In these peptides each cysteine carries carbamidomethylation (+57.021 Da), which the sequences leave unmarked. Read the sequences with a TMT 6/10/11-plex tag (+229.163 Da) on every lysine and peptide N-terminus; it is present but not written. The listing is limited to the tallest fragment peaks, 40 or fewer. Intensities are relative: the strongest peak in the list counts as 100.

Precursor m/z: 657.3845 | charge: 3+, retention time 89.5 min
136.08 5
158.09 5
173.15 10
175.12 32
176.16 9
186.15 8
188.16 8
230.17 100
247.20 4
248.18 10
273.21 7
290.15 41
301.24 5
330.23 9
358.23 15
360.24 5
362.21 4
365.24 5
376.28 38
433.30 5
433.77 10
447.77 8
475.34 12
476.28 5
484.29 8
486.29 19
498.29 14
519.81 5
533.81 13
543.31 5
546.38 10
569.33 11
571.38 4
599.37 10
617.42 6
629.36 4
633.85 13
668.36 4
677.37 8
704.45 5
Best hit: CKFTAAESAAVK
Confidence: 0.99
Theoretical neutral mass: 1969.1275 Da | Precursor mass error: +2.1 ppm | Explained intensity: 50% | Bonds covered: 9 of 11 | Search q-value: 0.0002
Peak annotations: 376.28 -> y1, 475.34 -> y2, 546.38 -> y3, 617.42 -> y4, 704.45 -> y5, 447.77 -> b3^2+, 498.29 -> b4^2+, 533.81 -> b5^2+, 569.33 -> b6^2+, 633.85 -> b7^2+, 677.37 -> b8^2+, 668.36 -> b8-H2O^2+, 362.21 -> a1, 230.17 -> cleaved tag

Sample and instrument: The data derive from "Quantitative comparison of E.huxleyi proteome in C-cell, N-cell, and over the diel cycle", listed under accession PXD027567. The analysed material came from Emiliania huxleyi. Protease: trypsin. Which instrument and fragmentation? Q Exactive HF and HCD.